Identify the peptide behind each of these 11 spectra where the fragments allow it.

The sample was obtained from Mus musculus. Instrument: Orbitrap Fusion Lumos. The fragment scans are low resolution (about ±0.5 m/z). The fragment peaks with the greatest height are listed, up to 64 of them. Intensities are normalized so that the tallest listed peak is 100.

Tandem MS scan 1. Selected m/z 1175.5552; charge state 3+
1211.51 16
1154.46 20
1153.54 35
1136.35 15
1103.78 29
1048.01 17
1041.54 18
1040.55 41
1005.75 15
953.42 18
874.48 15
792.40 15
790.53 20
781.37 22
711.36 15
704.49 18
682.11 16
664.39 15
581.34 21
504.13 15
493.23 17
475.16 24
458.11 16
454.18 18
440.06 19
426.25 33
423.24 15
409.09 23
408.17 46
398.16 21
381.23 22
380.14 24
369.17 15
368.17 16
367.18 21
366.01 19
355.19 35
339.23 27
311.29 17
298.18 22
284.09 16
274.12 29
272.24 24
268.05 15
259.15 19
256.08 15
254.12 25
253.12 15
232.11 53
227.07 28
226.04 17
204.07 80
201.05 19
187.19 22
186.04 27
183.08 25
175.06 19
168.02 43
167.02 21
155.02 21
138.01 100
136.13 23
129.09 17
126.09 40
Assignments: -
ID: unassigned

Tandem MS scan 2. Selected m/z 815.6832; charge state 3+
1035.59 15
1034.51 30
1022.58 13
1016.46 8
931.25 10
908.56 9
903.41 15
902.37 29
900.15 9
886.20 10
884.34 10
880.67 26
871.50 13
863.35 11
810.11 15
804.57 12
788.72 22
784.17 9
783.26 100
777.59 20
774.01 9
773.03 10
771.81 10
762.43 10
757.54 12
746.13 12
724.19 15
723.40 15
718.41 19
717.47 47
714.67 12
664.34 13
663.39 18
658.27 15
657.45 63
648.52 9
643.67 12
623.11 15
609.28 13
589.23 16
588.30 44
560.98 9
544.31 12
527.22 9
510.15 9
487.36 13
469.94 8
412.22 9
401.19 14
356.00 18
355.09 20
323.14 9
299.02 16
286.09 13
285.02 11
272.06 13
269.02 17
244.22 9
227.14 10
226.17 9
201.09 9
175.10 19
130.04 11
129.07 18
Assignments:
- 783.26: precursor-H3PO4 3+
- 657.45: b12-H3PO4 2+
- 588.30: y5
- 1034.51: y9
- 902.37: b8
- 175.10: y1
- 589.23: y5 isotope
- 1035.59: y9 isotope
- 903.41: b8 isotope
- 723.40: y13-H3PO4 2+
- 401.19: b3
- 487.36: y4
- 884.34: b8-H2O
- 527.22: b5-H2O
- 201.09: b3 2+
- 1016.46: y9-H2O
ID: ERDSGLEDGRES[Phospho]PSFDTPSQR (secure)

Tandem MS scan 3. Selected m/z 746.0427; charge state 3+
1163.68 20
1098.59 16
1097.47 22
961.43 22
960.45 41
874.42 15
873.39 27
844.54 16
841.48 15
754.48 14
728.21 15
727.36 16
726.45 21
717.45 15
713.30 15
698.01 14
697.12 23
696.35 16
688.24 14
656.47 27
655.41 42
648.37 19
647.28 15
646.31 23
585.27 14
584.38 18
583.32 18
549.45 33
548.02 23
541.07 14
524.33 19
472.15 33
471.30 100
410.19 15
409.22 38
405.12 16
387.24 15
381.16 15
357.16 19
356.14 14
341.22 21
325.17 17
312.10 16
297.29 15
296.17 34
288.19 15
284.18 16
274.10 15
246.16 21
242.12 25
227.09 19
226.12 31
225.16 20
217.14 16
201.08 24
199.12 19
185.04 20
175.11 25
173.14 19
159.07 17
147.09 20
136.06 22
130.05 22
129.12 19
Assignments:
- 471.30: y4
- 655.41: y6
- 472.15: y4 isotope
- 242.12: b2
- 548.02: y11-H3PO4 2+
- 697.12: y13 2+
- 130.05: y1-NH3
- 246.16: y2
- 147.09: y1
- 225.16: b2-NH3
- 357.16: b3
- 129.12: y1-H2O
- 584.38: y5
- 844.54: b8
- 841.48: y8
- 754.48: y7
- 356.14: y3-H2O
ID: IQDTGDTILSS[Phospho]PSSVALPQVK (favoured); alternatively IQDTGDTILS[Phospho]SPSSVALPQVK (outside chance); alternatively IQDTGDTILSSPS[Phospho]SVALPQVK (outside chance)
The doubt is over which residue is modified.

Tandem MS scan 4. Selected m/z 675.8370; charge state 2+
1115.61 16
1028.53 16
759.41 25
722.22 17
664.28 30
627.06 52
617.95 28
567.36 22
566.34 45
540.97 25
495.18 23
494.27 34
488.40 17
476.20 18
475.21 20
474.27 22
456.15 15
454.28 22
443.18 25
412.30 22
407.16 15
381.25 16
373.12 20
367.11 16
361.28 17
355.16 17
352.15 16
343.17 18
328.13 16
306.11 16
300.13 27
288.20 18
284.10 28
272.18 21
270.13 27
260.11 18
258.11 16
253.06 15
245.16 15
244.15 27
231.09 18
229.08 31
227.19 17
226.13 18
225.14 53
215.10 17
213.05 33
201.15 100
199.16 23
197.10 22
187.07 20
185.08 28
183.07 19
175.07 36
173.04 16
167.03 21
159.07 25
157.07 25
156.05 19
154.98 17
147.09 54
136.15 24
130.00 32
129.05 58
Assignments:
- 129.05: y1-H2O
- 147.09: y1
- 225.14: b2
- 627.06: precursor-H3PO4 2+
- 494.27: b5-H3PO4
- 284.10: a3
- 759.41: y7
- 197.10: a2
- 474.27: y4
- 260.11: y2
- 343.17: y3-H2O
- 361.28: y3
- 1028.53: y10-H3PO4
- 1115.61: y11-H3PO4
- 407.16: b4-H2O
ID: HSSIS[Phospho]PSTLTLK (favoured); alternatively HSS[Phospho]ISPSTLTLK (outside chance)
The doubt is over which residue is modified.

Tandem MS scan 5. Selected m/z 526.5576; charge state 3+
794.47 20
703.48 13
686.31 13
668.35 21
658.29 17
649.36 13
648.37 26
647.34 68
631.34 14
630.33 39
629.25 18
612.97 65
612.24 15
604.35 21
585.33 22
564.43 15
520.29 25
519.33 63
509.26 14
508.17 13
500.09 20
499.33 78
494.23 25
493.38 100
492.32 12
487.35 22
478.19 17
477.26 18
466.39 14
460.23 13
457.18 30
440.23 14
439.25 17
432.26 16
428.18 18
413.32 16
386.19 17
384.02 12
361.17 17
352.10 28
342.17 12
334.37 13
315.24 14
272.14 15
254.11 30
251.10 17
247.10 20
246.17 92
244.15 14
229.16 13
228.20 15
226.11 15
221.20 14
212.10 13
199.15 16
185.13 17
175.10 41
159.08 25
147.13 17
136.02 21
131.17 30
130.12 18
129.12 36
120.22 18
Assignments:
- 246.17: y2
- 647.34: y6
- 519.33: y5
- 175.10: y1
- 630.33: y6-NH3
- 457.18: b6-H3PO4 or b9-H2O 2+
- 648.37: y6 isotope
- 520.29: y5 isotope
- 159.08: b2
- 585.33: b7-H3PO4
- 794.47: y7
- 120.22: immonium F
- 361.17: y3
- 386.19: b5-H3PO4
- 432.26: y4
- 228.20: y2-H2O or b3-H3PO4
- 631.34: y6-NH3 isotope
- 466.39: b9 2+
- 686.31: b8-H3PO4
- 342.17: b7 2+
ID: SAS[Phospho]TGAQTFQSADAR (uncertain); alternatively SASTGAQT[Phospho]FQSADAR (outside chance); alternatively SAST[Phospho]GAQTFQSADAR (outside chance); alternatively S[Phospho]ASTGAQTFQSADAR (outside chance)
The doubt is over which residue is modified.

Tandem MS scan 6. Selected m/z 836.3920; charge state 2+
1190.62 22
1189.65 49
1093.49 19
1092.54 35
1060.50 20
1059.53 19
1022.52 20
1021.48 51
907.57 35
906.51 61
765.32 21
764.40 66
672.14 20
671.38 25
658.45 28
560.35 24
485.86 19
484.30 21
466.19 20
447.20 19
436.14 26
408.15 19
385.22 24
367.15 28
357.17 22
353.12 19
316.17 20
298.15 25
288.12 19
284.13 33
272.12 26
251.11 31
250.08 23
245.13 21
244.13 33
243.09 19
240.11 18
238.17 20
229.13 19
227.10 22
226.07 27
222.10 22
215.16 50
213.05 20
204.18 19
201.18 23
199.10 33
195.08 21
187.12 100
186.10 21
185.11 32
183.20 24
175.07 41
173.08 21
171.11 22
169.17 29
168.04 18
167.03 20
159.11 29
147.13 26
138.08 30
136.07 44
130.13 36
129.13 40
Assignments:
- 187.12: a2
- 764.40: y7
- 906.51: y9
- 1021.48: y10
- 215.16: b2
- 1189.65: y12
- 175.07: y1
- 907.57: y9 isotope
- 1092.54: y11
- 244.13: y2-H2O
- 298.15: b3-H2O
- 560.35: y5
- 385.22: b4-H3PO4
- 1190.62: y12 isotope
- 765.32: y7 isotope
- 1022.52: y10 isotope
- 316.17: b3
- 1093.49: y11 isotope
- 288.12: a3
- 447.20: y4
ID: TLTS[Phospho]PADAAGFLQGSR (probable)

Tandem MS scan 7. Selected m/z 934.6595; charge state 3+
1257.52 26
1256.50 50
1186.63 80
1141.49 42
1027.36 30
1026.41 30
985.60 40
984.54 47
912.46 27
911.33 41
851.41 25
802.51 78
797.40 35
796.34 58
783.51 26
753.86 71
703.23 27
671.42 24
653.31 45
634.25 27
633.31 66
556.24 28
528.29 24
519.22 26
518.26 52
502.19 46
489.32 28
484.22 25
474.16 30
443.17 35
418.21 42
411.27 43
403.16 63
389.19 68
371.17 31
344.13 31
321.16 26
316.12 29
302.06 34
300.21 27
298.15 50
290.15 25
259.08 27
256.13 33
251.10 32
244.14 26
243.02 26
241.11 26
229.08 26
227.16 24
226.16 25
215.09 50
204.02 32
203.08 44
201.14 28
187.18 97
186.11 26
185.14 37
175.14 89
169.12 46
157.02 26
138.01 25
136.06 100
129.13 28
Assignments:
- 136.06: immonium Y
- 175.14: y1
- 389.19: b4
- 633.31: y5
- 403.16: y3
- 796.34: y6
- 518.26: y4
- 1256.50: y10
- 502.19: b5
- 203.08: b2
- 1141.49: y9
- 911.33: y7
- 797.40: y6 isotope
- 256.13: b3-H2O
- 371.17: b4-H2O
- 1026.41: y8
- 912.46: y7 isotope
- 634.25: y5 isotope
- 1257.52: y10 isotope
- 290.15: y2
- 484.22: b5-H2O
- 528.29: b12-H2O 2+
ID: SDADLVGGGEDGDDY[Phospho]DDDDYDDIDR (favoured); alternatively S[Phospho]DADLVGGGEDGDDYDDDDYDDIDR (outside chance)
The doubt is over which residue is modified.

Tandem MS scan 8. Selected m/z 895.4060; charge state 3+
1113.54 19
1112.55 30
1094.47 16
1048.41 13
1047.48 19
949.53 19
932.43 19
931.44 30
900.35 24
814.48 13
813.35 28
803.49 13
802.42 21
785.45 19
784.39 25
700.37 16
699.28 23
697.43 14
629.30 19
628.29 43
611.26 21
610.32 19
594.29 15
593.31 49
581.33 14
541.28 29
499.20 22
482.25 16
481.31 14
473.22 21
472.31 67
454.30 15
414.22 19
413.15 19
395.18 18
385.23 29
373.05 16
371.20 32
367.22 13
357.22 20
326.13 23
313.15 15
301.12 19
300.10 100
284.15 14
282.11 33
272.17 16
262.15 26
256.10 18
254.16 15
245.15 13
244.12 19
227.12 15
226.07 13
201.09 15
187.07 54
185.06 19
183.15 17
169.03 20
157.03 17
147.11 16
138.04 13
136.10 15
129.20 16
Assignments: -
ID: no peptide assigned

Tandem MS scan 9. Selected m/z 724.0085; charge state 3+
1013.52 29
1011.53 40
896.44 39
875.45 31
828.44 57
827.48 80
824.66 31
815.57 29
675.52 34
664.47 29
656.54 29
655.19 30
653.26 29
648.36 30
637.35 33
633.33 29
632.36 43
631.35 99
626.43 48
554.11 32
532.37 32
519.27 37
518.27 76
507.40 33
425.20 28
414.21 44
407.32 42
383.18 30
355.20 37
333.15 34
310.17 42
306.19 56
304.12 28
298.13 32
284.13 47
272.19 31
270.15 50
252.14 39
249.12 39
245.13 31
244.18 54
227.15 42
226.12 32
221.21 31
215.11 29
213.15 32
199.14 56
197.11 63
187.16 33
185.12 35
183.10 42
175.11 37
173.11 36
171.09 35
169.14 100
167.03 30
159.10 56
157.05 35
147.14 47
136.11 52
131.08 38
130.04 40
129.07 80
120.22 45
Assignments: -
ID: unassigned

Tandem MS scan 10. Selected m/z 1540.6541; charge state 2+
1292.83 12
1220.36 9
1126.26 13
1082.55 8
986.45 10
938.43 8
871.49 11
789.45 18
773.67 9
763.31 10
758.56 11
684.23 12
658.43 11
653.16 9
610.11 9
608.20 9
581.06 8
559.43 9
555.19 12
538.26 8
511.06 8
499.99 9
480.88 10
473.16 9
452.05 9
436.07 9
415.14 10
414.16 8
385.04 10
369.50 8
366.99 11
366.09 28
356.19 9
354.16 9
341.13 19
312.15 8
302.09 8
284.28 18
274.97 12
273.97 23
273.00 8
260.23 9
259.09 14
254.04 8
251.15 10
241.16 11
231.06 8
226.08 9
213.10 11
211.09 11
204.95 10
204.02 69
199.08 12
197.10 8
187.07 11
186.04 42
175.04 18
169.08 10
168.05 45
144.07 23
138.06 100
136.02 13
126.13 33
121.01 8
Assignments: -
ID: unidentified

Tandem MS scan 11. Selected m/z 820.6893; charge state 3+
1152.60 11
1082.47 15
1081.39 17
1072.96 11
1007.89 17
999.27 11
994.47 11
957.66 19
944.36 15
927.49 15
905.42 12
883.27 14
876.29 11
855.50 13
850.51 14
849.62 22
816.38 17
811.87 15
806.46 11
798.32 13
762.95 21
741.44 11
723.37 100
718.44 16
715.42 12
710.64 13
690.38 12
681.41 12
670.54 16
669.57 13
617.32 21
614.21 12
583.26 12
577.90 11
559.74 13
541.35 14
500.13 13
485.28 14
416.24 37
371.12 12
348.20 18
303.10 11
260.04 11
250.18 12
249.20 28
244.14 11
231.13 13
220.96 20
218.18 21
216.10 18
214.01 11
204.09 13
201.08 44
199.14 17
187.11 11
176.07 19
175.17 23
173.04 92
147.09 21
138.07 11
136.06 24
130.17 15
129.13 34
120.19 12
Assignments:
- 723.37: a7
- 173.04: a2
- 201.08: b2
- 416.24: y4
- 129.13: y1-H2O
- 762.95: y15-H3PO4 2+
- 218.18: y2
- 147.09: y1
- 957.66: y19-H3PO4 2+
- 348.20: b3
- 816.38: y8-H3PO4
- 944.36: y9-H3PO4
- 811.87: y15 2+
- 541.35: b11 2+ or y10-H3PO4 2+
- 485.28: y5-H3PO4
- 855.50: y16 2+
- 614.21: y6-H3PO4
- 120.19: immonium F
- 690.38: y12 2+
- 583.26: y5
- 715.42: y7-H3PO4
- 1072.96: b21-H3PO4 2+
- 806.46: y16-H3PO4 2+
- 1152.60: y11-H3PO4
ID: SLFTSQSSGEGEAHQTTES[Phospho]PTAK (secure)